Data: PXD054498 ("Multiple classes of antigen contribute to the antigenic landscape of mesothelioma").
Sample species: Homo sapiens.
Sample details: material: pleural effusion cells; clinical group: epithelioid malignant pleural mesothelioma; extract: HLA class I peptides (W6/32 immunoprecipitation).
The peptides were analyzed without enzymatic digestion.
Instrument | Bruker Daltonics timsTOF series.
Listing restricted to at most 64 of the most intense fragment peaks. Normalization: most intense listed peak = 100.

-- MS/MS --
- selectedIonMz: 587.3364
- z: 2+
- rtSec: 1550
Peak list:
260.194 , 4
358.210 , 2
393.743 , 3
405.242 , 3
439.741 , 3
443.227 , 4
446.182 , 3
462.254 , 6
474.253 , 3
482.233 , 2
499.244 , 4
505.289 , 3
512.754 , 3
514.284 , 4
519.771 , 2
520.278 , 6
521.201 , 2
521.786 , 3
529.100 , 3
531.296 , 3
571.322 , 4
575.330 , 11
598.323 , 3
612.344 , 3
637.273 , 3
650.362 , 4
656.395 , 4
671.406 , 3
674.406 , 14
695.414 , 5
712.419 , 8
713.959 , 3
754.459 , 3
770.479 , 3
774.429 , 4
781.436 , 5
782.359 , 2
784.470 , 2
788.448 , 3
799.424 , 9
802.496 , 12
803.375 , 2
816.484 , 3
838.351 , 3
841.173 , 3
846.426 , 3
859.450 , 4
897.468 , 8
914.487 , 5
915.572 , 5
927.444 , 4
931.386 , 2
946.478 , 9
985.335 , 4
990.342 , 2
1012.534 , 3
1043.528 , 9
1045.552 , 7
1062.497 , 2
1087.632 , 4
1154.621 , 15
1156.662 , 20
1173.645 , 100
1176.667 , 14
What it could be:
  EEIKVLSDKL (confidence 0.99)
Chemical formula: C52H92N12O18
Calculated mass: 1172.6653 Da
Matched intensity: 25%
Cleavages seen: 8 of 9
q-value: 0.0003
From protein: Tropomyosin alpha-1 chain (TPM1, P09493)
Taxon: Homo sapiens
Order taken from the database: none
Peaks accounted for: 260.19 is y2, 462.25 is y4, 514.28 is y9-NH3^2, 521.79 is b9^2, 575.33 is y5, 656.40 is y6-H2O, 674.41 is y6, 712.42 is b6, 781.44 is b7-H2O, 784.47 is y7-H2O, 799.42 is b7, 802.50 is y7, 897.47 is b8-NH3, 914.49 is b8, 915.57 is y8